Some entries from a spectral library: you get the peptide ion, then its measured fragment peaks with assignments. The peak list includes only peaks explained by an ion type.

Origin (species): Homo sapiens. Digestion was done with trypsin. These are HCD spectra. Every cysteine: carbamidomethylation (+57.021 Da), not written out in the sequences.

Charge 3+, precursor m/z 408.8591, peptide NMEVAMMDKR
143.119	73	int VA-CO
171.114	63	int VA
175.092	106	int AM-CO
175.120	390	y1
201.125	293	int EV-CO
203.086	32	int AM
211.110	56	int EV-H2O
218.098	117	a2
229.066	82	b2-NH3
229.120	32	int EV
233.098	61	int ME-CO
246.093	34	b2
261.092	88	int ME
275.146	68	y4²⁺
286.189	27	y2-NH3
303.216	999	y2
340.666	191	y5²⁺
375.134	25	b3
376.186	240	y6²⁺
401.217	111	y3-NH3
418.244	288	y3
425.721	195	y7²⁺
481.235	111	y8-H2O²⁺
549.285	378	y4
680.326	370	y5
751.363	484	y6
850.431	28	y7
Match confidence: 99%

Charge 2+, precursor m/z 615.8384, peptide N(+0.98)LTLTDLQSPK
129.103	25	y1-H2O
130.087	10	y1-NH3
147.114	38	y1
187.146	271	int LT-CO
201.125	749	a2
215.141	136	int LT
226.156	29	y2-H2O
229.120	310	b2
244.168	175	y2
302.174	20	a3
311.175	30	int LQS-H2O
312.158	366	b3-H2O
316.189	15	int TLT
329.184	29	int LQS
330.169	265	b3
331.201	233	y3
415.258	26	a4
425.243	89	b4-H2O
431.217	25	int TLTD
441.249	20	y4-H2O
443.252	21	b4
458.229	21	int TDLQ
459.261	85	y4
492.776	109	y9-H2O²⁺
516.307	17	a5
526.293	38	b5-H2O
544.297	32	b5
549.318	25	y10-H2O²⁺
572.345	185	y5
606.833	68	prec-H2O²⁺
641.322	17	b6-H2O
687.373	273	y6
770.406	44	y7-H2O
788.422	999	y7
883.499	57	y8-H2O
901.506	408	y8
984.549	59	y9-H2O
1002.556	573	y9
Match confidence: 99%